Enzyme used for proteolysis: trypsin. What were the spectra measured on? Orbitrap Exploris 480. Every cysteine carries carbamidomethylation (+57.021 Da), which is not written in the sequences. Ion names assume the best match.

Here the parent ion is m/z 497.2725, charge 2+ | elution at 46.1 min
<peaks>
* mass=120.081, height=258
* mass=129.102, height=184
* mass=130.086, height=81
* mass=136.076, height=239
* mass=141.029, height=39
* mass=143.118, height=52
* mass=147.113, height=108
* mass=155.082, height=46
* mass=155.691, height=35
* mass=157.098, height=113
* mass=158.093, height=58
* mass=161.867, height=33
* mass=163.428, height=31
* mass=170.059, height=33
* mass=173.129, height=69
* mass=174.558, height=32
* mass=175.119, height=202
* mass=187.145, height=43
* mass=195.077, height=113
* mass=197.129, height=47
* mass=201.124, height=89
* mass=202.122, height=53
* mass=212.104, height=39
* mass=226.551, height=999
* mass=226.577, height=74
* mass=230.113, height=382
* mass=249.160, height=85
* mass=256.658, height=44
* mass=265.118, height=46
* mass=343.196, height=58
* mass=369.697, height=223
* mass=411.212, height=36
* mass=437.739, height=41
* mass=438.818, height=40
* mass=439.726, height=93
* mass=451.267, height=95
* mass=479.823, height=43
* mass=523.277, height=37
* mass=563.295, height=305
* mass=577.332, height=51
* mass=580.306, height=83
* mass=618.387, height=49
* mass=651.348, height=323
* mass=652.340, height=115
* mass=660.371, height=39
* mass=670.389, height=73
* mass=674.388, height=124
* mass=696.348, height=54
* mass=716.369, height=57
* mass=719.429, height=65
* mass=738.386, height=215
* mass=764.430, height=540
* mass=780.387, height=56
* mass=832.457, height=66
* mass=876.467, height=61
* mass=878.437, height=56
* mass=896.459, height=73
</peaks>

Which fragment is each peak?
175.12  y1 +R
451.27  y3 +YL
580.31  y4 +E
651.35  y5 +A
764.43  y6 +L
230.11  b2 +TQ
343.20  b3 +L
158.09  y1-NH3
437.74  y7-H2O²⁺
212.10  b2-H2O
202.12  a2
136.08  immonium Y

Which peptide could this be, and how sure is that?
TQLAEYLR
Confidence in the match: confident, 99%

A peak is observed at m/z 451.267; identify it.
m/z 451.267 is due to y3, that is, the last 3 residues (YLR), charge 1+.

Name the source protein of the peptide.
Nucleolar protein 58 (DAEQUDRAFT_720668, A0A165U768, Daedalea quercina), residues 270 to 277; the same sequence is also encoded elsewhere (other genes: 1).

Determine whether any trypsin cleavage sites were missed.
None were missed.